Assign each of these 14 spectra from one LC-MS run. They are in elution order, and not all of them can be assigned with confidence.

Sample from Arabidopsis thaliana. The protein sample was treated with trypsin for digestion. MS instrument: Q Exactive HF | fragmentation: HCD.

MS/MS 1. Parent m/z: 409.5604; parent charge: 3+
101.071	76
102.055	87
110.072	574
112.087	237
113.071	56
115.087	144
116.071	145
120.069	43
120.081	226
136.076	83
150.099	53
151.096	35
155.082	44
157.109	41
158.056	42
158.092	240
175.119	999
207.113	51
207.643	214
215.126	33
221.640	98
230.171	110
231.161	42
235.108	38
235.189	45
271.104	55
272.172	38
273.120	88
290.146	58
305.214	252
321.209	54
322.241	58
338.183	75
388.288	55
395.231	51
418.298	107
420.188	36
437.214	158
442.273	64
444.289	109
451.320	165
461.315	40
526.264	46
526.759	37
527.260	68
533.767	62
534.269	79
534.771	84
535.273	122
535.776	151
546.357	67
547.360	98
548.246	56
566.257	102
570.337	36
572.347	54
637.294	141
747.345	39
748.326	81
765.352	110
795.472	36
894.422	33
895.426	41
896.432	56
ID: [TMTpro]-RQAEFDR as its M+1 isotope (confident)
Calculated monoisotopic mass: 1224.6536 Da; Share of listed intensity explained: 47%; Neutral mass: 1225.659 Da (M+1 peak)
Annotated peaks:
101.071	immonium Q
102.055	immonium E
112.087	immonium R-17
120.081	immonium F
157.109	y_1-18
158.092	y_1-17
175.119	y_1
231.161	b_1^2+
273.120	y_2-17
290.146	y_2
305.214	cleaved tag
395.231	b_4^2+
420.188	y_3-17
437.214	y_3
461.315	b_1
548.246	y_4-18
566.257	y_4
572.347	b_2-17
637.294	y_5
747.345	y_6-18
748.326	y_6-17
765.352	y_6

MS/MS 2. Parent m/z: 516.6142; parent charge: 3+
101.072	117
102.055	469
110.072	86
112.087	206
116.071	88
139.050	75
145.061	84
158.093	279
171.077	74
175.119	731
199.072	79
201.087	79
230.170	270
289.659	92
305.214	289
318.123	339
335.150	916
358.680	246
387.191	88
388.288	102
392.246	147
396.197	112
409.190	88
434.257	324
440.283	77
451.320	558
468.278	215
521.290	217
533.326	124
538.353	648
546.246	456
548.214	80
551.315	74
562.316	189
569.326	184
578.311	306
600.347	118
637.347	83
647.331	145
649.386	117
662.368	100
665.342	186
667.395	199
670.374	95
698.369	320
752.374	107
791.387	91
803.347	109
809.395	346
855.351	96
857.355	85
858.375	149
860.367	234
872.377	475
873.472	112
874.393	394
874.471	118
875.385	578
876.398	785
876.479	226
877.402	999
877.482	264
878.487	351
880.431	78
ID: [TMTpro]-SEGSSGAESK[TMTpro] as its M+1 isotope (confident)
Calculated monoisotopic mass: 1545.8132 Da; Share of listed intensity explained: 26%; Neutral mass: 1546.821 Da (M+1 peak)
Annotated peaks:
102.055	immonium E
305.214	cleaved tag
392.246	b_1
451.320	y_1
521.290	b_2
538.353	y_2
578.311	b_3
637.347	a_4
647.331	b_4-18
649.386	y_3-18
665.342	b_4
667.395	y_3
752.374	b_5
791.387	b_6-18
809.395	b_6
880.431	b_7

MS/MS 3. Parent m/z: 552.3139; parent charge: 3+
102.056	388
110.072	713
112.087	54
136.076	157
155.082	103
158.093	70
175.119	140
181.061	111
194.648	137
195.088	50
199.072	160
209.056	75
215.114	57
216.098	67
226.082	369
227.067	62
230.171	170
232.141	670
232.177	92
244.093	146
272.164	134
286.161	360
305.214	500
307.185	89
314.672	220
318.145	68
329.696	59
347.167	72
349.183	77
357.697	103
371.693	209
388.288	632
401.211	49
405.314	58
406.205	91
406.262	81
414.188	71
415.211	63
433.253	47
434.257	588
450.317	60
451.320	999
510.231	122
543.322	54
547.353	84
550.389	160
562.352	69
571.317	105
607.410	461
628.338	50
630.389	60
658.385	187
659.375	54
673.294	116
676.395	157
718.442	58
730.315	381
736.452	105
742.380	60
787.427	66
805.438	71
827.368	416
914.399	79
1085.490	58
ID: ENK[TMTpro]ENEGVK[TMTpro] (confident)
Calculated monoisotopic mass: 1653.9183 Da; Share of listed intensity explained: 34%; Organism: Arabidopsis thaliana; Neutral mass: 1653.920 Da
Annotated peaks:
102.056	a_1
216.098	a_2
226.082	b_2-18
227.067	b_2-17
244.093	b_2
305.214	cleaved tag
329.696	b_3-18^2+
451.320	y_1
550.389	y_2
607.410	y_3
658.385	b_3-18
676.395	b_3
718.442	y_4-18
736.452	y_4
787.427	b_4-18
805.438	b_4

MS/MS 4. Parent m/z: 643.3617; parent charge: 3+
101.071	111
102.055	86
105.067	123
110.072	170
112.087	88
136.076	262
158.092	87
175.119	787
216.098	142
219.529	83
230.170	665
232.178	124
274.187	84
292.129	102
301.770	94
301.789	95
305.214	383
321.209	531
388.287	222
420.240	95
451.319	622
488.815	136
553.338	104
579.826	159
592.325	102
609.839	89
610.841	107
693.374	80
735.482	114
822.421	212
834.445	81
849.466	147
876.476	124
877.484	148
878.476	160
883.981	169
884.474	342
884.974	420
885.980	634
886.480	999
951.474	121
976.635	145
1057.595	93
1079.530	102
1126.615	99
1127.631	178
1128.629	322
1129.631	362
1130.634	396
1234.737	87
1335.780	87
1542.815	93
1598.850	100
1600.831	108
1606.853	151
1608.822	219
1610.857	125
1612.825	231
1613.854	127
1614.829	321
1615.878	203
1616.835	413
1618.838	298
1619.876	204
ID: [TMTpro]-GTETEEQIQK[TMTpro]R as its M+1 isotope (leaning)
Neutral mass: 1927.063 Da (M+1 peak)
Annotated peaks:
101.071	immonium Q
102.055	immonium E
112.087	immonium R-17
158.092	y_1-17
175.119	y_1
305.214	cleaved tag
488.815	y_5^2+
553.338	y_6^2+
592.325	b_3
693.374	b_4
735.482	y_3
822.421	b_5
951.474	b_6
976.635	y_5
1079.530	b_7
1335.780	y_8

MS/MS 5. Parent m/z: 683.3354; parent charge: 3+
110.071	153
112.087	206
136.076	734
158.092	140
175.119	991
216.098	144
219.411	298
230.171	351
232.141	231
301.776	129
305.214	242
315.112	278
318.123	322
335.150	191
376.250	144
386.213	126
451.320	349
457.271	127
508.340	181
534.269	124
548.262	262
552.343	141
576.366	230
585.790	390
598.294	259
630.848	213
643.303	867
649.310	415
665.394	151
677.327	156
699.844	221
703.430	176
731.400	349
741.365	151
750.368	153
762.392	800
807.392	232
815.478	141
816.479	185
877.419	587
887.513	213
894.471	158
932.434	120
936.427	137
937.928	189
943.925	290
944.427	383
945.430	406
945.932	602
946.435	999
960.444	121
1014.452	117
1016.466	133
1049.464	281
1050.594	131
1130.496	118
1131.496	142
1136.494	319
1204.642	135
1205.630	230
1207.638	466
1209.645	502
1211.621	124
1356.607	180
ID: [TMTpro]-RTEGYSGDDLTNVC[Carbamidomethyl]R as its M+1 isotope (confident)
Calculated monoisotopic mass: 2045.9761 Da; Share of listed intensity explained: 46%; Organism: Arabidopsis thaliana; Neutral mass: 2046.984 Da (M+1 peak)
Annotated peaks:
112.087	immonium R-17
136.076	immonium Y
158.092	y_1-17
175.119	y_1
216.098	internal TN
305.214	cleaved tag
318.123	y_2-17
335.150	y_2
548.262	y_4
585.790	b_8^2+
643.303	b_9^2+
649.310	y_5
677.327	precursor-17^3+
699.844	b_10^2+
731.400	b_4-17
741.365	b_11-18^2+
750.368	b_11^2+
762.392	y_6
807.392	b_12^2+
877.419	y_7
894.471	b_5-17
1049.464	y_9
1136.494	y_10

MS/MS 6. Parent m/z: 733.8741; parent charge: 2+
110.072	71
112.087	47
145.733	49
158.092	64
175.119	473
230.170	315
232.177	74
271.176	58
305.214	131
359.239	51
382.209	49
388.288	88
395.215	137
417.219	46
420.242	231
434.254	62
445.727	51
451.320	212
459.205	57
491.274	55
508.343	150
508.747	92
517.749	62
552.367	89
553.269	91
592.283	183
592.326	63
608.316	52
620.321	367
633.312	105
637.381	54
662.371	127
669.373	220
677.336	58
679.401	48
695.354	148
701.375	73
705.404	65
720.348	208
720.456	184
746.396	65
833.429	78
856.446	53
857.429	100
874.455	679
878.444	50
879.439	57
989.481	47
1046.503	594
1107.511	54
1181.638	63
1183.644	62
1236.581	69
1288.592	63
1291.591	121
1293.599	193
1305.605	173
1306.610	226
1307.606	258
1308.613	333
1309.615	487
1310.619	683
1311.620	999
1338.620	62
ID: [TMTpro]-DGDQLGGC[Carbamidomethyl]AIR as its M+1 isotope (confident)
Calculated monoisotopic mass: 1464.7316 Da; Share of listed intensity explained: 31%; Neutral mass: 1465.734 Da (M+1 peak)
Annotated peaks:
112.087	immonium R-17
158.092	y_1-17
175.119	y_1
271.176	y_2-17
305.214	cleaved tag
359.239	y_3
420.242	b_1
592.283	b_3
633.312	y_6
720.348	b_4
746.396	y_7
833.429	b_5
857.429	y_8-17
874.455	y_8
989.481	y_9
1046.503	y_10
1107.511	b_8

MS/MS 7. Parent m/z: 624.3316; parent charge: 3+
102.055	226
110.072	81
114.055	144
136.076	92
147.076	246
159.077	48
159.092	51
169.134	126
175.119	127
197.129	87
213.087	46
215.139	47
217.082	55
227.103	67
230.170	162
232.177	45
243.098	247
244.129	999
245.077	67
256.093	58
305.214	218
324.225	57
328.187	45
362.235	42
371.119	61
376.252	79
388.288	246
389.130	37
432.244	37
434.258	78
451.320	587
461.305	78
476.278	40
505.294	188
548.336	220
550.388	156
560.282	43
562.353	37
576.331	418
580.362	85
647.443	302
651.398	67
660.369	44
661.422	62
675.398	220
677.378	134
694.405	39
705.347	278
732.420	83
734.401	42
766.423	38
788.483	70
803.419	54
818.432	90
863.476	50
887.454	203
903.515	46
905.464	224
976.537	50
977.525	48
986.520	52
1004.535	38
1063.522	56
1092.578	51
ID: [TMTpro]-AEAVGTDDC[Carbamidomethyl]PVK[TMTpro] as its M+1 isotope (confident)
Calculated monoisotopic mass: 1868.9799 Da; Share of listed intensity explained: 38%; Neutral mass: 1869.973 Da (M+1 peak)
Annotated peaks:
102.055	immonium E
305.214	cleaved tag
324.225	y_3^2+
376.252	b_1
389.130	internal GTDD
451.320	y_1
505.294	b_2
548.336	a_3
550.388	y_2
576.331	b_3
647.443	y_3
675.398	b_4
732.420	b_5
905.464	y_5-17
1063.522	b_8

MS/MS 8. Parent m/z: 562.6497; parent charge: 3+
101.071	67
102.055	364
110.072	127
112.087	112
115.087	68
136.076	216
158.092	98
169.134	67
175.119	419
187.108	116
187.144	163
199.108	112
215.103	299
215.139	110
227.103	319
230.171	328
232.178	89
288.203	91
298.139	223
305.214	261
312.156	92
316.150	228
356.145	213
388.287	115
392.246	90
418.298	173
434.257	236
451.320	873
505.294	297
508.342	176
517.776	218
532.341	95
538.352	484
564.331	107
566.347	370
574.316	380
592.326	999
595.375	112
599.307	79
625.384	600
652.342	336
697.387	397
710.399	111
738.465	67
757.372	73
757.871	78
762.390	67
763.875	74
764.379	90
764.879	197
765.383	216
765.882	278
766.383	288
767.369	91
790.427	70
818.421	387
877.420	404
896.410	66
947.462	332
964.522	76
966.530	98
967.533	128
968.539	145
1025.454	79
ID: [TMTpro]-EASPEELSSK[TMTpro] as its M+1 isotope (confident)
Calculated monoisotopic mass: 1683.9176 Da; Share of listed intensity explained: 41%; Neutral mass: 1684.927 Da (M+1 peak)
Annotated peaks:
102.055	immonium E
305.214	cleaved tag
356.145	internal PEE
434.257	b_1
451.320	y_1
505.294	b_2
538.352	y_2
564.331	a_3
574.316	b_3-18
592.326	b_3
625.384	y_3
738.465	y_4
790.427	a_5
818.421	b_5
947.462	b_6

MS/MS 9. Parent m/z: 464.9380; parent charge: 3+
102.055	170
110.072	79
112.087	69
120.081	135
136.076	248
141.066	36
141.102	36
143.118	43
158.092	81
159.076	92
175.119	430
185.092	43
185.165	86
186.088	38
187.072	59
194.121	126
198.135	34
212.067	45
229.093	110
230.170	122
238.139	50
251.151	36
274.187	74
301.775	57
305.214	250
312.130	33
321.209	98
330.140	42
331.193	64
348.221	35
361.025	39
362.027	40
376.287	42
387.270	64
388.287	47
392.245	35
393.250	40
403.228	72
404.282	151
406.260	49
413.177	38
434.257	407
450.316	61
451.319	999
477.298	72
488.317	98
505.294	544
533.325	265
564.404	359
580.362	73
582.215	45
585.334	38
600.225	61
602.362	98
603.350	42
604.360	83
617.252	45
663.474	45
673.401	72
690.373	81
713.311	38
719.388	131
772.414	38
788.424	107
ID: [TMTpro]-EAVDANTLVR as its M+1 isotope (fairly confident)
Calculated monoisotopic mass: 1390.7741 Da; Share of listed intensity explained: 40%; Neutral mass: 1391.792 Da (M+1 peak)
Annotated peaks:
102.055	immonium E
112.087	immonium R-17
158.092	y_1-17
175.119	y_1
274.187	y_2
305.214	cleaved tag
387.270	y_3
406.260	a_1
434.257	b_1
477.298	a_2
488.317	y_4
505.294	b_2
585.334	y_5-17
602.362	y_5
604.360	b_3
673.401	y_6
719.388	b_4
772.414	b_5-18
788.424	y_7

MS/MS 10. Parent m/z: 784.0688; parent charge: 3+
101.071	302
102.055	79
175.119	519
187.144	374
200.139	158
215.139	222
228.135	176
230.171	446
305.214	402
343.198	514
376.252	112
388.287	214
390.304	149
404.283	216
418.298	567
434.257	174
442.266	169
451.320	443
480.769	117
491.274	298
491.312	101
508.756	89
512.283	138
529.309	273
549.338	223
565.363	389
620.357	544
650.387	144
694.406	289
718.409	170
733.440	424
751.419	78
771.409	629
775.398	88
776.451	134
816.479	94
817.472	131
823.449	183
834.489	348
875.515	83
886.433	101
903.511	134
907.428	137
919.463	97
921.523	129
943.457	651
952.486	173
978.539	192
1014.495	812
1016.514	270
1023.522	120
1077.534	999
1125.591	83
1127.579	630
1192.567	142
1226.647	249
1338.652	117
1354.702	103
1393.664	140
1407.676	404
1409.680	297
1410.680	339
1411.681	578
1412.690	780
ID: [TMTpro]-VSELTSGM[Oxidation]NSAEEENK[TMTpro] as its M+1 isotope (fairly confident)
Calculated monoisotopic mass: 2348.1663 Da; Share of listed intensity explained: 24%; Neutral mass: 2349.185 Da (M+1 peak)
Annotated peaks:
102.055	immonium E
305.214	cleaved tag
404.283	b_1
451.320	y_1
491.312	b_2
565.363	y_2
620.357	b_3
694.406	y_3
733.440	b_4
816.479	b_5-18
823.449	y_4
834.489	b_5
903.511	b_6-18
921.523	b_6
952.486	y_5
978.539	b_7
1023.522	y_6

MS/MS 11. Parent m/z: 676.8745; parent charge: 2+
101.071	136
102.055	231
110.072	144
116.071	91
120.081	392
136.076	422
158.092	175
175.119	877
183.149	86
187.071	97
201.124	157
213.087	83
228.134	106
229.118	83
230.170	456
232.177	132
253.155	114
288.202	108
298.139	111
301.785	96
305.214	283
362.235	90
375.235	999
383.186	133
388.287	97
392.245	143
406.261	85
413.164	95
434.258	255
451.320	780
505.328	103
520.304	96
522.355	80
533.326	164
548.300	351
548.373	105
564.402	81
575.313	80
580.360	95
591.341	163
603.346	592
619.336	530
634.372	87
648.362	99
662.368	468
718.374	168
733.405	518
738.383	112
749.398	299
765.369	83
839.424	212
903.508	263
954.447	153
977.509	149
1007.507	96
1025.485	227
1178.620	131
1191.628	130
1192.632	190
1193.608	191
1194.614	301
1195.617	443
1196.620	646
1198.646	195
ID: [TMTpro]-SLEDLDSLR as its M+1 isotope (confident)
Calculated monoisotopic mass: 1350.7315 Da; Share of listed intensity explained: 29%; Neutral mass: 1351.734 Da (M+1 peak)
Annotated peaks:
102.055	immonium E
158.092	y_1-17
175.119	y_1
288.202	y_2
305.214	cleaved tag
375.235	y_3
392.245	b_1
505.328	b_2
603.346	y_5
634.372	b_3
718.374	y_6
749.398	b_4
977.509	b_6

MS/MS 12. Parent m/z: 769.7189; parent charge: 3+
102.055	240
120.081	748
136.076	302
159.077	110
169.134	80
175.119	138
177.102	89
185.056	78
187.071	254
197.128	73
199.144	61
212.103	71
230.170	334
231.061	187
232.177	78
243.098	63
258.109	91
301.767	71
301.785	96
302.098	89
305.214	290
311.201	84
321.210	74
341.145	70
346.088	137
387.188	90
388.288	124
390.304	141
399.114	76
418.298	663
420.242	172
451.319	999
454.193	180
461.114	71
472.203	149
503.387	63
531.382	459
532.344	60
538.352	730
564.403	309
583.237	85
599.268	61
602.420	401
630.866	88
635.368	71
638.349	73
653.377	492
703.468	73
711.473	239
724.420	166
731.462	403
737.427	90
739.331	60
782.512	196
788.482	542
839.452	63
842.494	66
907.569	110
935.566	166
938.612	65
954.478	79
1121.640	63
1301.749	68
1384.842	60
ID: [TMTpro]-LIAEGFGEDDDDADSK[TMTpro] as its M+2 isotope (confident)
Calculated monoisotopic mass: 2304.1254 Da; Share of listed intensity explained: 63%; Neutral mass: 2306.135 Da (M+2 peak)
Annotated peaks:
102.055	immonium E
120.081	immonium F
159.077	internal EG-28
187.071	internal EG
231.061	internal DD
258.109	internal AEG
302.098	internal GED
305.214	cleaved tag
346.088	internal DDD
390.304	a_1
418.298	b_1
451.319	y_1
461.114	internal DDDD
503.387	a_2
531.382	b_2
538.352	y_2
602.420	b_3
635.368	y_3-18
653.377	y_3
703.468	a_4
724.420	y_4
731.462	b_4
788.482	b_5
839.452	y_5
954.478	y_6

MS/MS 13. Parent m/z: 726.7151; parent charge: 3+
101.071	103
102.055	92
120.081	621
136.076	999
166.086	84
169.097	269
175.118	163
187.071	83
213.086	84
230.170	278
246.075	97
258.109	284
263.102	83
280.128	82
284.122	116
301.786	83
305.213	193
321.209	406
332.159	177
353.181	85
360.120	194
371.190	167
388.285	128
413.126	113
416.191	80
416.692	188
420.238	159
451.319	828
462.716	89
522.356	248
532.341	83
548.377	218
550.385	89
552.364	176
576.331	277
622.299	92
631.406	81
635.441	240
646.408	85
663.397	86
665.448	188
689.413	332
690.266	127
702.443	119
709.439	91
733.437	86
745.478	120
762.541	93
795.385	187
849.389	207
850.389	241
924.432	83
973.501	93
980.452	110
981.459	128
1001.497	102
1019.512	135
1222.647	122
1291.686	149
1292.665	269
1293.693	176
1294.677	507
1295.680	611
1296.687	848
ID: [TMTpro]-DIDM[Oxidation]EEDGAFVIAK[TMTpro] as its M+1 isotope (leaning)
Neutral mass: 2177.123 Da (M+1 peak)
Annotated peaks:
102.055	immonium E
120.081	immonium F
305.213	cleaved tag
420.238	b_1
451.319	y_1
522.356	y_2
635.441	y_3
795.385	b_4
924.432	b_5

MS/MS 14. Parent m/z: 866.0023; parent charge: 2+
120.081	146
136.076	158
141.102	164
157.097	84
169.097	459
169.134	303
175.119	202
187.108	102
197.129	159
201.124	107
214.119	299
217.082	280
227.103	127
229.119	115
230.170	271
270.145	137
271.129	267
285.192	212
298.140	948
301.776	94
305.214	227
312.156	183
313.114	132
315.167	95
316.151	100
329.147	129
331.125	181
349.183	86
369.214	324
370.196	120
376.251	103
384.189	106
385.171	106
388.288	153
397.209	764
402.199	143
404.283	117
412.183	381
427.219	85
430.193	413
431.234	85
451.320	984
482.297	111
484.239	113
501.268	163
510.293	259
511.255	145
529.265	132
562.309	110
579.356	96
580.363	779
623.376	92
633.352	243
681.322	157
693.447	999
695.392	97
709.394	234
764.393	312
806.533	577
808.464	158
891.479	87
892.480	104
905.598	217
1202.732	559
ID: TDVGGVPAEVILEK[TMTpro] (confident)
Calculated monoisotopic mass: 1729.9787 Da; Share of listed intensity explained: 65%; Neutral mass: 1729.990 Da
Annotated peaks:
141.102	internal PA-28
157.097	internal VG
169.097	internal PA
169.134	internal VP-28
197.129	internal VP
201.124	internal EV-28
214.119	internal VGG
217.082	b_2
229.119	internal EV
298.140	b_3-18
305.214	cleaved tag
316.151	b_3
329.147	internal DVGG
397.209	internal VPAE
402.199	a_5
412.183	b_5-18
430.193	b_5
451.320	y_1
501.268	a_6
510.293	internal PAEVI
511.255	b_6-18
529.265	b_6
580.363	y_2
623.376	internal PAEVIL
693.447	y_3
806.533	y_4
905.598	y_5
1202.732	y_8